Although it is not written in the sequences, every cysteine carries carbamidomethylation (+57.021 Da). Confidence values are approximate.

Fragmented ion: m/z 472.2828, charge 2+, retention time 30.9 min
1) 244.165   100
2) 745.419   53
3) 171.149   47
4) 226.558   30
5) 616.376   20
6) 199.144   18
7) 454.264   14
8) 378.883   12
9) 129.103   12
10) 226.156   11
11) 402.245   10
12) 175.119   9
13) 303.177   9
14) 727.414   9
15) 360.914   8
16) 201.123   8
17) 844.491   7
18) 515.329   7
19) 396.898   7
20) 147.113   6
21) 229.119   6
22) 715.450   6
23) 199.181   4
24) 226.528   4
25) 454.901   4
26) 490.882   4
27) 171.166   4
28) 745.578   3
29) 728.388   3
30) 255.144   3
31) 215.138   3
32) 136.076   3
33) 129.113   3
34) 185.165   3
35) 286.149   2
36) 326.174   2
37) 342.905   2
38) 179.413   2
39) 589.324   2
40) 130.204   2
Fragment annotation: y1 at 175.119, y3 at 303.177, y4 at 402.245, y5 at 515.329, y6 at 616.376, y7 at 745.419, y8 at 844.491, b2 at 199.144, y3-NH3 at 286.149, y7-H2O at 727.414, y7-NH3 at 728.388, a2 at 171.149, VE-CO internal at 201.123, TL internal at 215.138, VE internal at 229.119, Imm-R at 129.113
Candidate: VVETLVGAR
Probability: 0.99
Lower-ranked matches: n/a
Mods: none | Chemical formula: C41H74N12O13 | Monoisotopic mass: 942.5498 Da | Explained intensity: 47% | Bond coverage: 7 of 8 | Order not shown by the fragments: G7-A8

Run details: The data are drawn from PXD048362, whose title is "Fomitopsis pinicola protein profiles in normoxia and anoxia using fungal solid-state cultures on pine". The sample was taken from Fomitopsis pinicola. Proteins run briefly into SDS-PAGE, excised as a single band, trypsin digested; peptides analysed by LC-MS/MS on an Orbitrap (Q-Exactive HF / Exploris 480). The peptides result from digestion with trypsin. Recorded on Orbitrap Exploris 480.